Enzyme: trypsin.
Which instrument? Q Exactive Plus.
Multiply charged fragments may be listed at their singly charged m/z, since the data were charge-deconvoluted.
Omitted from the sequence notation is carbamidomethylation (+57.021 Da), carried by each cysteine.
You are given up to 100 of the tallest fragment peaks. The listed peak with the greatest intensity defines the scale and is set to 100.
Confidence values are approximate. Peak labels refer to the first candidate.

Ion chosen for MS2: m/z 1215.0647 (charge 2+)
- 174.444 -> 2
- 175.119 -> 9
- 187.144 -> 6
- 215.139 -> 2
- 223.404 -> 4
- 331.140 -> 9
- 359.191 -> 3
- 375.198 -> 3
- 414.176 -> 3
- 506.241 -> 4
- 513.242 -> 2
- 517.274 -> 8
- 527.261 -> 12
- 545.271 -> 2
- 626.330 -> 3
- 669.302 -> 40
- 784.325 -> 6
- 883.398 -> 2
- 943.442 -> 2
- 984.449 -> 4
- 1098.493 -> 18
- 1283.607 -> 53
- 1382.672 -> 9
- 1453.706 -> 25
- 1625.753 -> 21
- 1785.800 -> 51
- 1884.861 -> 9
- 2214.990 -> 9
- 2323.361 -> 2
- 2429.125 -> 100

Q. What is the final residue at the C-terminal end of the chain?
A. R (arginine).

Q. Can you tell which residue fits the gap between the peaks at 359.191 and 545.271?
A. The difference is 186.080, which corresponds to tryptophan (W), residue mass 186.079.

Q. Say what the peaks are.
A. 175.119 y1, 187.144 a2, 215.139 b2, 331.140 internal-SGW, 359.191 b4, 375.198 y3, 506.241 y4, 517.274 a5, 527.261 b5-18, 545.271 b5, 626.330 b6-18, 669.302 y5, 784.325 y6, 883.398 y7, 984.449 y8, 1098.493 y9, 1283.607 y11, 1382.672 y12, 1453.706 y13, 1625.753 y15, 1785.800 y16, 1884.861 y17, 2214.990 y20, 2429.125 p

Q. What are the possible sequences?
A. TISGWVCGDAVGKNTVDYMAER, 0.99

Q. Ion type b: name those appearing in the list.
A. b2, b4 and b5.